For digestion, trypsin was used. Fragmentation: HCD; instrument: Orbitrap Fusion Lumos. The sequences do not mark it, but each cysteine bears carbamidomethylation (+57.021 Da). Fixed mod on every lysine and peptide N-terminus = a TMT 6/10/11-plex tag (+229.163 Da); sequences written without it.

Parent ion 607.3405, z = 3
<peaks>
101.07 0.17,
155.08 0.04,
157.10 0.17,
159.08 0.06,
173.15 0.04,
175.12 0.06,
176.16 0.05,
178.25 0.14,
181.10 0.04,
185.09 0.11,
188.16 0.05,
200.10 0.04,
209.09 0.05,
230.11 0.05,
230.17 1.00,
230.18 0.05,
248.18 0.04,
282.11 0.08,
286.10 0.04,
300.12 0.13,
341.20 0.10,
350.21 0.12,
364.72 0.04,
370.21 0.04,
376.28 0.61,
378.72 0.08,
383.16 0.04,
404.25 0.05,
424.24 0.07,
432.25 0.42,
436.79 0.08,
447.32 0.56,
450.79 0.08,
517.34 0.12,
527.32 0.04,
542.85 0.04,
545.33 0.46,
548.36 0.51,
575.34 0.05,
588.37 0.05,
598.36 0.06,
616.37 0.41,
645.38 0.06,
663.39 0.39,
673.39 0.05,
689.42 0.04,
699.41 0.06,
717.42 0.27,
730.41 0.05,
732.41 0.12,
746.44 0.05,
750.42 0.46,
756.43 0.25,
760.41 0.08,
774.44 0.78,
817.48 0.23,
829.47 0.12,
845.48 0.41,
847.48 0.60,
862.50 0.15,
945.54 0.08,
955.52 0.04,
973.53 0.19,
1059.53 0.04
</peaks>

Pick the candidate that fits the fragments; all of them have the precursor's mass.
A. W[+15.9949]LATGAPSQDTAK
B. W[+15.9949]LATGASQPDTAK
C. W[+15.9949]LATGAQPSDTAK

Option C, W[+15.9949]LATGAQPSDTAK. The matched b and y ions number 10 for A, 10 for B and 14 for C.

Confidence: fairly high
Fragment ions: imm. Q (101.07), int. PS-CO (157.10), int. TG (159.08), int. PS (185.09), int. AQ (200.10), int. ATG (230.11), tag ion (230.17), int. PSD-H2O (282.11), int. PSD (300.12), y1 (376.28), a1 (404.25), y6^2+ (424.24), b1 (432.25), y2 (447.32), a2 (517.34), b2-H2O (527.32), b2 (545.33), y3 (548.36), a3 (588.37), b3-H2O (598.36), b3 (616.37), y4-H2O (645.38), y4 (663.39), a4 (689.42), b4-H2O (699.41), b4 (717.42), y5-H2O (732.41), a5 (746.44), y5 (750.42), b5-H2O (756.43), b5 (774.44), a6 (817.48), y6-H2O (829.47), b6 (845.48), y6 (847.48), a7 (945.54), b7-H2O (955.52), b7 (973.53)